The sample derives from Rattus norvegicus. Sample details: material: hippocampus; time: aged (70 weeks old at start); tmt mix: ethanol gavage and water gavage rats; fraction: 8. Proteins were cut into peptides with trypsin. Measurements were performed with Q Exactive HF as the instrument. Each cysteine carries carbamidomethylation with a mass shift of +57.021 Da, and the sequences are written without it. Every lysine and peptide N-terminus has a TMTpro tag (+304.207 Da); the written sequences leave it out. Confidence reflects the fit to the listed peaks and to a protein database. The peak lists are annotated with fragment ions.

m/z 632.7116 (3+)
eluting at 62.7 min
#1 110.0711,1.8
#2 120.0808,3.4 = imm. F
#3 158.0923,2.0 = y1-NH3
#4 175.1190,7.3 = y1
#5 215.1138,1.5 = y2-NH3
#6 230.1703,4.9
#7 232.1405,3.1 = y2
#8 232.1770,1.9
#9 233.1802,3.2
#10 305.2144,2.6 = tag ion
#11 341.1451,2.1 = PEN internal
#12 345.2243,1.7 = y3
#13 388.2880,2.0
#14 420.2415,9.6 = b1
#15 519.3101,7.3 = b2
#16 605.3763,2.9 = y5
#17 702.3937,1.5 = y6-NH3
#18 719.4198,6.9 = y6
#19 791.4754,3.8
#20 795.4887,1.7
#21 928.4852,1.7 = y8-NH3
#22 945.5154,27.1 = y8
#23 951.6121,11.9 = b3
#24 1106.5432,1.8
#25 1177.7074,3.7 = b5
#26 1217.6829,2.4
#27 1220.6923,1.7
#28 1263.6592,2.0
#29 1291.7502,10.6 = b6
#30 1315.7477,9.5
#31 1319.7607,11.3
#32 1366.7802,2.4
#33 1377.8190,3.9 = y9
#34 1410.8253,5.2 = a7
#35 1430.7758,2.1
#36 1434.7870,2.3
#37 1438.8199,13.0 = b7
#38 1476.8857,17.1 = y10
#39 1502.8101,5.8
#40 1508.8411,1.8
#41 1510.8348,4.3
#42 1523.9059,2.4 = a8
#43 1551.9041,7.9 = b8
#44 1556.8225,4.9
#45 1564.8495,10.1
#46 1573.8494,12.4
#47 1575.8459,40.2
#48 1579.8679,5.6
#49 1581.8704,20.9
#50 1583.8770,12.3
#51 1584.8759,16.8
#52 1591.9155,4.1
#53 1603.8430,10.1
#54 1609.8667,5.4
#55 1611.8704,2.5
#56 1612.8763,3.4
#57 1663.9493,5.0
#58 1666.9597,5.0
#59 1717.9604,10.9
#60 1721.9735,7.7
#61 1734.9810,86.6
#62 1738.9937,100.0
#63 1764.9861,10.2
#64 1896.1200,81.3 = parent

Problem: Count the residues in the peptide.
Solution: A total of 11 residues.

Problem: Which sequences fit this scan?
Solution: DVKPENFLIGR
Assignment confidence: 99%